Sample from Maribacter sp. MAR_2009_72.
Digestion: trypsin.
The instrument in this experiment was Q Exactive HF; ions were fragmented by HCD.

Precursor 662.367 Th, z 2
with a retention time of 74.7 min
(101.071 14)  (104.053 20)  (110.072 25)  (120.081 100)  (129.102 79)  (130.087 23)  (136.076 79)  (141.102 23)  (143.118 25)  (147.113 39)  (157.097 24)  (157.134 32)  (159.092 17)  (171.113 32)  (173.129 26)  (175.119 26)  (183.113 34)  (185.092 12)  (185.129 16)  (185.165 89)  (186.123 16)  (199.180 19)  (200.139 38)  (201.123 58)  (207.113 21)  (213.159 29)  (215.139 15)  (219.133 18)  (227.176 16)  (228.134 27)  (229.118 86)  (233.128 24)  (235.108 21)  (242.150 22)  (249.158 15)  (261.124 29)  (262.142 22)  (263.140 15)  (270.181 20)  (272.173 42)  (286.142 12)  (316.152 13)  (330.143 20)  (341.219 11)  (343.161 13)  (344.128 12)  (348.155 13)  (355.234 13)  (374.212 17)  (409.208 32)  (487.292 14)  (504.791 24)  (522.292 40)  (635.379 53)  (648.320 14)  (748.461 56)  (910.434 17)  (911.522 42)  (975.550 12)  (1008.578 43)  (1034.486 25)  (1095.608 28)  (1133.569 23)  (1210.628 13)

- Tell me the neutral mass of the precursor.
  Using (m/z − 1.00728) × 2, the mass is 1322.719 Da.

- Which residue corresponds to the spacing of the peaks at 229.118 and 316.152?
  Gap 87.034: serine (S), residue mass 87.032.

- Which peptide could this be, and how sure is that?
  LDSPYILLFDK (99%)

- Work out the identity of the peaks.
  [(147.113, "y1 +K"), (262.142, "y2 +D"), (409.208, "y3 +F"), (522.292, "y4 +L"), (635.379, "y5 +L"), (748.461, "y6 +I"), (911.522, "y7 +Y"), (1008.578, "y8 +P"), (504.791, "y8²⁺"), (1095.608, "y9 +S"), (1210.628, "y10 +D"), (229.118, "b2 +LD"), (316.152, "b3 +S"), (129.102, "y1-H2O"), (130.087, "y1-NH3"), (201.123, "a2"), (157.097, "internal SP-CO"), (185.092, "internal SP"), (199.180, "internal IL-CO"), (227.176, "internal IL"), (233.128, "internal PY-CO"), (261.124, "internal PY"), (330.143, "internal SPY-H2O"), (348.155, "internal SPY"), (487.292, "internal PYIL"), (120.081, "immonium F"), (136.076, "immonium Y")]